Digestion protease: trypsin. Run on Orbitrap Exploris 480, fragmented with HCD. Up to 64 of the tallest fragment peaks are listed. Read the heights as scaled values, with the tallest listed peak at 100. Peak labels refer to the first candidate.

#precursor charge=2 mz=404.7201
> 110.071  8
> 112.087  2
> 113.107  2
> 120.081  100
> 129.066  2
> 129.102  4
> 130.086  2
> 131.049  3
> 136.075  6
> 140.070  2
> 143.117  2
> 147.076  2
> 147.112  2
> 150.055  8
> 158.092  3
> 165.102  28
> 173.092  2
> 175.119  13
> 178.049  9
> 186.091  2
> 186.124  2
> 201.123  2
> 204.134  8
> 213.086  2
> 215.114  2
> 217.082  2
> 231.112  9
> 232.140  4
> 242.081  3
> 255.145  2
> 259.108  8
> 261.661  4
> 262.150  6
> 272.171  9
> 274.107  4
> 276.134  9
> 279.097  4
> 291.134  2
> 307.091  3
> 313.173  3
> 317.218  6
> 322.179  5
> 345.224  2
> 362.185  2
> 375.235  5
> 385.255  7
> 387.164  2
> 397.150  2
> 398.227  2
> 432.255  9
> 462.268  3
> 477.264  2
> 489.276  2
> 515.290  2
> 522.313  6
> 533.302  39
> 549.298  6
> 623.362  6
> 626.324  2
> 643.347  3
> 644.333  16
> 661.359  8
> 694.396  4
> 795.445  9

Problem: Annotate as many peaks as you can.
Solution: 112.087: imm R-NH3, 120.081: imm F, 158.092: y1-NH3, 175.119: y1, 201.123: internal SI, 215.114: y2-NH3, 232.140: y2, 259.108: b2-NH3, 276.134: b2, 322.179: y6-H2O 2+, 345.224: y3, 432.255: y4, 515.290: y5-H2O, 533.302: y5, 643.347: y6-H2O, 644.333: y6-NH3, 661.359: y6

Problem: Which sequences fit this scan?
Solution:
1. FQTSIGR - high

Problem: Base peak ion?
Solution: The identity of the m/z 120.081 peak is imm F: the immonium ion of phenylalanine.

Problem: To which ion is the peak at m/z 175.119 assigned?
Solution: That peak, m/z 175.119, is y1: the last residue (R), charge 1+.

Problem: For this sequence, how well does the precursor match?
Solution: The calculated value is m/z 404.7192, and the resulting error is +2.2 ppm.

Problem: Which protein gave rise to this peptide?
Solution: Jacalin-type lectin domain-containing protein (HID58_028440, A0ABQ8CA91, Brassica napus), residues 246 to 252; number of other genes with the same peptide: 3.